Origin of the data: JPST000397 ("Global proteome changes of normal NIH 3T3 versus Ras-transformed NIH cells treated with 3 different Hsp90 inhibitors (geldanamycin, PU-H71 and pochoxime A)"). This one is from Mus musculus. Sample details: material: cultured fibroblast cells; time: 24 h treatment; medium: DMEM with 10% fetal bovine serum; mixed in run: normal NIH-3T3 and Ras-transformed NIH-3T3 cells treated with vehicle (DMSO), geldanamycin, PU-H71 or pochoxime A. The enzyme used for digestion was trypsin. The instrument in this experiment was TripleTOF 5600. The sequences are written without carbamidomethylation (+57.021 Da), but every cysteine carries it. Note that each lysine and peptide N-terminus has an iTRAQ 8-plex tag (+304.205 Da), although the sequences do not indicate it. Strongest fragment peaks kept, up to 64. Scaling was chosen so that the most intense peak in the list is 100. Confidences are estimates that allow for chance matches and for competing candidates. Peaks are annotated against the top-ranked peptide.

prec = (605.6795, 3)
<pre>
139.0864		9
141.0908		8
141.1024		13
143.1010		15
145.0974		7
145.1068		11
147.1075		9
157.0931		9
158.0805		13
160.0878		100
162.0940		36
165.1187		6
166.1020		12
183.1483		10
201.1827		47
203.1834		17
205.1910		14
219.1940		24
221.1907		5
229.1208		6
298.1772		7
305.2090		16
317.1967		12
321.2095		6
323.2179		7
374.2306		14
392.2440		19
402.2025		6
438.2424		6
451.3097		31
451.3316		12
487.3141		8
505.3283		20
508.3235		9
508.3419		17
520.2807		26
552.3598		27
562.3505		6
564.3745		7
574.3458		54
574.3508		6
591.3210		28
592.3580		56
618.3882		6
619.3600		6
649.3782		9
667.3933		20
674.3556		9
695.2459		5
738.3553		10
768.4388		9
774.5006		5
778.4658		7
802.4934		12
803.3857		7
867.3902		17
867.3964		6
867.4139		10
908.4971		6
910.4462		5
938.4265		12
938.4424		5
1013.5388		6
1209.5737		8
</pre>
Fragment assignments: LSP internal at 298.1772, cleaved tag at 305.2090, b_1 at 392.2440, b_2-H2O at 487.3141, b_2 at 505.3283, y_2 at 552.3598, b_3-H2O at 574.3508, b_3 at 592.3580, y_3-H2O at 649.3782, y_3 at 667.3933, y_4 at 768.4388, a_5 at 774.5006, b_5 at 802.4934, y_6-H2O at 908.4971, y_7 at 1013.5388
Candidate sequences: {"SLSPLSGTTDTK": "confident"}
Mass error: -4.4 ppm
Intensity explained: 24%
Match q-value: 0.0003
Precursor neutral mass: 1814.017 Da